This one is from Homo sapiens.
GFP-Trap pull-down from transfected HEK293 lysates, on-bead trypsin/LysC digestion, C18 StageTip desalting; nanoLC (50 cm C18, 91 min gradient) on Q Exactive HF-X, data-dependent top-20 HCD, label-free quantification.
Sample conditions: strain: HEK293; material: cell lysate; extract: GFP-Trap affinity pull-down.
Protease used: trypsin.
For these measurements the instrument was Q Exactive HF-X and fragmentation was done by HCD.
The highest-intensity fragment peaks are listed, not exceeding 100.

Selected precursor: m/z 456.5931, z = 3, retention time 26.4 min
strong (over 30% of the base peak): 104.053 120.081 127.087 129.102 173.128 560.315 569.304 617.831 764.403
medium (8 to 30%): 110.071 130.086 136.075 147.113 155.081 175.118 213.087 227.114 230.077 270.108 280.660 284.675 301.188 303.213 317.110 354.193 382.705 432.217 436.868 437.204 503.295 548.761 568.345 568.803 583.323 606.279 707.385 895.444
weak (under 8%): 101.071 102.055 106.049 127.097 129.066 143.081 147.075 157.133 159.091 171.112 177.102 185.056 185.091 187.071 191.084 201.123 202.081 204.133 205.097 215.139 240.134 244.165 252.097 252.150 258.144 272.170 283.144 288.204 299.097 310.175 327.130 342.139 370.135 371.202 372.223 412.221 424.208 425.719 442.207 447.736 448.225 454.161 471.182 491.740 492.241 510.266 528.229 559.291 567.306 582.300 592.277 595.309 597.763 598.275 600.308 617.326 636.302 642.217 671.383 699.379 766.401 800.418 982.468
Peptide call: SRAPTSVTPVAPGK
Confidence: probable
Alternative assignments: none
Precursor error: +0.4 ppm
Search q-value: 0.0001
Peaks accounted for: y_1-H2O at 129.10, y_1-NH3 at 130.09, y_1 at 147.11, y_2 at 204.13, b_2-NH3 at 227.11, y_6 2+ at 284.68, y_3 at 301.19, y_4 at 372.22, y_6 at 568.35, b_6-H2O at 582.30, b_6 at 600.31, a_7 at 671.38, b_7 at 699.38, b_8 at 800.42
Likely also present: GPDNSMGFGAERK [z=3] - b_2 at 155.08, b_3 at 270.11, y_2 at 303.21, b_5 at 471.18, y_4 at 503.30, y_5 at 560.32, y_6 at 707.39, y_7 at 764.40, y_8 at 895.44, y_9 at 982.47